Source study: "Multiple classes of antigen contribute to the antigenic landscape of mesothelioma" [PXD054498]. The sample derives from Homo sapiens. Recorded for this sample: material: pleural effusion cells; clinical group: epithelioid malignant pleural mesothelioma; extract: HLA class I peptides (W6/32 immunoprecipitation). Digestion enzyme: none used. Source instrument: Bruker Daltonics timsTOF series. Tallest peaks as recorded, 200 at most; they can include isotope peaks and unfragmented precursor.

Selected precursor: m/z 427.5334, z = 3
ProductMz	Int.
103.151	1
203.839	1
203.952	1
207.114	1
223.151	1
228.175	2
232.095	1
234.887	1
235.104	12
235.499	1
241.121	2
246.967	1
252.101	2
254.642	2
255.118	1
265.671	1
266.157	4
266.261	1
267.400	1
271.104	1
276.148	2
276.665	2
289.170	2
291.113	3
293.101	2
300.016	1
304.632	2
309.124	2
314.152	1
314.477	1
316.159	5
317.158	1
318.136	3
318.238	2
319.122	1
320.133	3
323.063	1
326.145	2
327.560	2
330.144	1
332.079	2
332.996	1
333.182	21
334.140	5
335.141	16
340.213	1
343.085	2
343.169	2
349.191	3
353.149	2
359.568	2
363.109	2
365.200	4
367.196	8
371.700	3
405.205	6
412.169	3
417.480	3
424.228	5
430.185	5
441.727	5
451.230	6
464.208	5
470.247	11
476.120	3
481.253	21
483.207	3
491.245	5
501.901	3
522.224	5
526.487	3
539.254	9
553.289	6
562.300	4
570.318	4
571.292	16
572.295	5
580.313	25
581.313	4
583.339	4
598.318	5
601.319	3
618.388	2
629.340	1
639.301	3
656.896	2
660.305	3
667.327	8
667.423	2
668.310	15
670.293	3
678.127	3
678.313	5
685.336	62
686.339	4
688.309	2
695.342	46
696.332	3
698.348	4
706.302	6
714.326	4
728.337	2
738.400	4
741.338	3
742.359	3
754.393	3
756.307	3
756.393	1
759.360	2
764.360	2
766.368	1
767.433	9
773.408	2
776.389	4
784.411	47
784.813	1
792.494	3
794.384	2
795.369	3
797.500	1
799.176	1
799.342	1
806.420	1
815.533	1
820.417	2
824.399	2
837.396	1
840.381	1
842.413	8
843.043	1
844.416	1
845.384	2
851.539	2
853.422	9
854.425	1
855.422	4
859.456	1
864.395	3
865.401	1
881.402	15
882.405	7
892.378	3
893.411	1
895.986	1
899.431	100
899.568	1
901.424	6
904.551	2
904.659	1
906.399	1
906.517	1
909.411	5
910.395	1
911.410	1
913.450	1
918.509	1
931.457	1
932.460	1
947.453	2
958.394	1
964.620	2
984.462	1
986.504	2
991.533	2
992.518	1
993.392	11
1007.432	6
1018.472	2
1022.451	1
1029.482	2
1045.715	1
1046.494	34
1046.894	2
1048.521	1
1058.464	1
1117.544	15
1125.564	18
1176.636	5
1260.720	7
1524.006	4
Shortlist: {"YAFDVNTHKW": "99%"}
Modifications: none
Calculated monoisotopic mass: 1279.5986 Da
Error: -15.8 ppm
Matched intensity: 49%
Backbone bonds with an ion: 8 of 9
Protein: Kelch domain-containing protein 3 (KLHDC3, Q9BQ90)
Position in protein: 106-115
Ions assigned:
| m/z | ion |
|---|---|
| 207.114 | a2 |
| 235.104 | b2 |
| 266.157 | internal-HK |
| 316.159 | y2-NH3 |
| 317.158 | y2-NH3 isotope |
| 333.182 | y2 |
| 334.140 | internal-AFD |
| 335.141 | internal-NTH-H2O |
| 343.169 | y5++ |
| 353.149 | internal-NTH |
| 430.185 | internal-DVNT |
| 470.247 | y3 |
| 481.253 | internal-NTHK |
| 553.289 | y4-H2O |
| 571.292 | y4 |
| 572.295 | y4 isotope |
| 667.327 | y5-H2O |
| 668.310 | y5-NH3 |
| 685.336 | y5 |
| 686.339 | y5 isotope |
| 784.411 | y6 |
| 881.402 | y7-H2O |
| 882.405 | y7-H2O isotope |
| 899.431 | y7 |
| 1029.482 | y8-NH3 |
| 1046.494 | y8 |
| 1117.544 | y9 |